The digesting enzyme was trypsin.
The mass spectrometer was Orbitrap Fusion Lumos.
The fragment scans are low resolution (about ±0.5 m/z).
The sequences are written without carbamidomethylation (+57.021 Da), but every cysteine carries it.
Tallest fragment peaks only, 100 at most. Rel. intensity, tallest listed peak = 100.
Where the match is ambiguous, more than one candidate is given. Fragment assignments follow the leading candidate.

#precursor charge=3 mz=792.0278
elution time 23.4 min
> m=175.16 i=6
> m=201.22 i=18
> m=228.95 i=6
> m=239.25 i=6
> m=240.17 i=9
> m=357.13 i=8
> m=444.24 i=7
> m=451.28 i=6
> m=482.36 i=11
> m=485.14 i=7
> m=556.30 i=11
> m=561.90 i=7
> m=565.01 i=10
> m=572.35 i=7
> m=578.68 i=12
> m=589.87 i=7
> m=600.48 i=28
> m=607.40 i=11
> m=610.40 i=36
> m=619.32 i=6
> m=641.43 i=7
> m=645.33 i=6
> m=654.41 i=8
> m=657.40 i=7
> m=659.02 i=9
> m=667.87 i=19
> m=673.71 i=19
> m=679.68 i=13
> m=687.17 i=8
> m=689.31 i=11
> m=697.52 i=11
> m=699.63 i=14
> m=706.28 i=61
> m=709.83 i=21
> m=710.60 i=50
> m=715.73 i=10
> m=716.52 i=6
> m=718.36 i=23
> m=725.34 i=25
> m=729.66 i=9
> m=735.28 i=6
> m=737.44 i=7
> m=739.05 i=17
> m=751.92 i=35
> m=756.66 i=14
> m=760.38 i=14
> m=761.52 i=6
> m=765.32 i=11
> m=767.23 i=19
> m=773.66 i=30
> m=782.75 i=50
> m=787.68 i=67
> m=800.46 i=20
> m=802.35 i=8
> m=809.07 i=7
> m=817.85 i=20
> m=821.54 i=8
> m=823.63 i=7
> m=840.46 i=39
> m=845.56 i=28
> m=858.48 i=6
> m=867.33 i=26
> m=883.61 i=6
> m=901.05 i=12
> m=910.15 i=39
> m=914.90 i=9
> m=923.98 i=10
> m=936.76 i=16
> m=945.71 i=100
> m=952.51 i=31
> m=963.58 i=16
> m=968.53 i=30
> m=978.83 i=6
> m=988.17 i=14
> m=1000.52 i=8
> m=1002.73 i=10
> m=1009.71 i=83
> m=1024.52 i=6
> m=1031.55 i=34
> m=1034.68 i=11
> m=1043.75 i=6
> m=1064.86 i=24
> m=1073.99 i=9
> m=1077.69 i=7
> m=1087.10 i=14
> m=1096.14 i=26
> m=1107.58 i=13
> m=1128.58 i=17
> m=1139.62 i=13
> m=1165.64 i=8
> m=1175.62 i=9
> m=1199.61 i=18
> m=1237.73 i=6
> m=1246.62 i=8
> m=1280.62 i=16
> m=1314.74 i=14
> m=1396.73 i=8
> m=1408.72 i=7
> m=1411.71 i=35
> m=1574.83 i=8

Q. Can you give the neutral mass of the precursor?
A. The value is 2373.062 Da, the product of (m/z − 1.00728) and 3.

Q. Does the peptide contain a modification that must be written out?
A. No reportable modification.

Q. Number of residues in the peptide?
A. Residue count: 20.

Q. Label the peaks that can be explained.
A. y1 +R 175.16 | y4 +GHL 482.36 | y5 +Q 610.40 | y6 +D 725.34 | y7 +D 840.46 | y8 +K 968.53 | y9 +C 1128.58 | y9(2+) 565.01 | y10 +A 1199.61 | y10(2+) 600.48 | y11 +D 1314.74 | y12 +P 1411.71 | y12(2+) 706.28 | y13 +Y 1574.83 | y13(2+) 787.68 | y14(2+) +D 845.56 | y15(2+) +E 910.15 | y16(2+) +A 945.71 | y17(2+) +K 1009.71 | y17(3+) 673.71 | b3 +DIQ 357.13 | b5 +KA 556.30 | b7 +ED 800.46 | b8 +Y 963.58 | b10 +PD 1175.62 | b11 +A 1246.62 | y12-H2O(2+) 697.52 | y15-H2O(2+) 901.05 | y17-H2O(2+) 1000.52 | a2 201.22 | a6 657.40

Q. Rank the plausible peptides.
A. {"DIQKAEDYPDACKDDQGHLR": "99%"}

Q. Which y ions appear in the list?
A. y1, y4, y5, y6, y7, y8, y9, y10, y11, y12, y13, y14, y15, y16 and y17.

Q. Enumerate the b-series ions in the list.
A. b3, b5, b7, b8, b10 and b11.

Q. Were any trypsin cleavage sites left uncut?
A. The sequence shows 2: after K4 and K13.

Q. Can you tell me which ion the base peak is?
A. The peak at m/z 945.71 is y16(2+): the last 16 residues (AEDYPDACKDDQGHLR), charge 2+.